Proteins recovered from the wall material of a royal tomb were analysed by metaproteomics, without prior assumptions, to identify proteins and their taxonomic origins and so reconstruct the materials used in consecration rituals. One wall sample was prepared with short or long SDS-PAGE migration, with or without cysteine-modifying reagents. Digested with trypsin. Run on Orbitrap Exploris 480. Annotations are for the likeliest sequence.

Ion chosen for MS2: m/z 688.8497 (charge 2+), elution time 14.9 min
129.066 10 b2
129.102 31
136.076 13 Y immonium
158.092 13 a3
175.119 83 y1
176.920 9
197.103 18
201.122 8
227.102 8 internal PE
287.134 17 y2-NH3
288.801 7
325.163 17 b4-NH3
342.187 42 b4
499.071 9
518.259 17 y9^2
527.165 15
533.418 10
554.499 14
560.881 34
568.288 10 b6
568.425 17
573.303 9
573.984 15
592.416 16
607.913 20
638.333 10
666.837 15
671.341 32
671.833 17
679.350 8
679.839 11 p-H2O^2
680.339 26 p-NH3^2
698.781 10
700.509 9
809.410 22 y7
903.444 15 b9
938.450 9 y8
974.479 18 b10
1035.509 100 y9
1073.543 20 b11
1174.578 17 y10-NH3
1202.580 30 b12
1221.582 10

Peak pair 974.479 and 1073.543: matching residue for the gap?
The gap comes to 99.064. The residue that fits is valine (V), residue mass 99.068.

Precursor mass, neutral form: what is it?
1375.685 Da, obtained as 2 × (m/z − 1.00728).

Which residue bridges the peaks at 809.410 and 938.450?
The gap comes to 129.040. The residue that fits is glutamate (E), residue mass 129.043.

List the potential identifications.
GAGRPEATYAVER (0.99)

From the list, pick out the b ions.
b2, b4, b6, b9, b10, b11 and b12.

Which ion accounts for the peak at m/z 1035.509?
m/z 1035.509 is due to y9, that is, the last 9 residues (PEATYAVER), charge 1+.

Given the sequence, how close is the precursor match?
The theoretical value, m/z 688.8495, yields a relative error of +0.3 ppm.